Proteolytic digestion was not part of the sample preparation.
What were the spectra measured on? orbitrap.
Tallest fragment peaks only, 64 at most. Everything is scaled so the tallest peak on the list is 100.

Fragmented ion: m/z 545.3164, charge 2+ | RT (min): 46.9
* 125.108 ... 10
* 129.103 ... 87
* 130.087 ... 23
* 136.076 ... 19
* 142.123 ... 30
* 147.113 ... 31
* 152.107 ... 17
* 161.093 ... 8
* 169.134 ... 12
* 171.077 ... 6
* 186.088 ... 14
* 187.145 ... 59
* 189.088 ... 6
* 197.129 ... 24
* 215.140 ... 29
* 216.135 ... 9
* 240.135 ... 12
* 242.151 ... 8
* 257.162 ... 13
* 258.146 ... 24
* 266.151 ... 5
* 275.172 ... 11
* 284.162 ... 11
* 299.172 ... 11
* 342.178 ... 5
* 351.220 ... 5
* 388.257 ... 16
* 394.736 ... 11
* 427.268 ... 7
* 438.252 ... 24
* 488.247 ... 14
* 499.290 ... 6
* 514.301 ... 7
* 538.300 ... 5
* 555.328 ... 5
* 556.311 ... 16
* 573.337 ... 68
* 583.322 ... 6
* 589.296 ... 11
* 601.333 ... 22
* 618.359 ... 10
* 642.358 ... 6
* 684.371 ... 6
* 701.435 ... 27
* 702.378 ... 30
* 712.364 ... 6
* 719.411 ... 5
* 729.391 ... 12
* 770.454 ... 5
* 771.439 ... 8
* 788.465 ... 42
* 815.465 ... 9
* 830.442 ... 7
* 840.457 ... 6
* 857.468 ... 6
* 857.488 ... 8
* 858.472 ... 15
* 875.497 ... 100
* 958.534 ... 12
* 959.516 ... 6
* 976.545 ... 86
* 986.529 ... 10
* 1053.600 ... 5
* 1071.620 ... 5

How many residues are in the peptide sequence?
Residues: 10.

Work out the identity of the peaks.
m/z 875.497: y8
m/z 129.103: y1-H2O
m/z 976.545: y9
m/z 573.337: y5
m/z 187.145: a2
m/z 788.465: y7
m/z 147.113: y1
m/z 702.378: b7
m/z 215.140: b2
m/z 701.435: y6
m/z 258.146: y2-NH3
m/z 438.252: y8 2+
m/z 197.129: b2-H2O
m/z 130.087: y1-NH3
m/z 388.257: y3
m/z 556.311: b6-H2O
m/z 858.472: y8-NH3
m/z 186.088: internal GQ
m/z 257.162: y2-H2O
m/z 958.534: y9-H2O
m/z 275.172: y2
m/z 284.162: b3-H2O
m/z 299.172: internal GQL
m/z 394.736: y7 2+
m/z 216.135: internal SK
m/z 815.465: b8
m/z 857.488: y8-H2O
m/z 771.439: y7-NH3
m/z 242.151: internal QL
m/z 161.093: internal TS-CO
m/z 427.268: internal KGQL
m/z 171.077: internal TS-H2O
m/z 189.088: internal TS
m/z 499.290: b5-H2O
m/z 959.516: y9-NH3
m/z 684.371: b7-H2O
m/z 351.220: y6 2+
m/z 770.454: y7-H2O

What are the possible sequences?
LTSSKGQLQK
Reliability: high, 99%

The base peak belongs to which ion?
It is y8 at m/z 875.497: the last 8 residues (SSKGQLQK), charge 1+.

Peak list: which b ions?
b2, b7 and b8.

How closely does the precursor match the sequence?
Theoretical m/z = 545.3168, thus error = -0.7 ppm.

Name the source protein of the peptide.
Perilipin-2 (PLIN2, Q99541), residues 371 to 380.